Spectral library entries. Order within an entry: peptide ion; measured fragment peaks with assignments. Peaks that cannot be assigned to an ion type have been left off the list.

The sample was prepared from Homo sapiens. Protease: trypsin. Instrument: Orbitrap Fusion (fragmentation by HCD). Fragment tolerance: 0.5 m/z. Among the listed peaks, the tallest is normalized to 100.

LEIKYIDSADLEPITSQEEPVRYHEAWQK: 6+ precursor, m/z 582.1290
129.17 25 y1-H2O
215.20 41 a2
243.16 50 b2
258.19 22 y2-NH3
532.38 19 y4
575.08 52 b10(2+)
596.61 23 y14(3+)
647.43 16 b5
657.61 93 y10(2+)
722.11 35 y11(2+)
760.55 22 b6
786.63 53 y12(2+)
875.54 15 b7
894.21 49 y14(2+)
944.74 100 y15(2+)
1001.28 18 y16(2+)
1148.63 89 b10
1149.64 54 b10 M+1
Certainty: high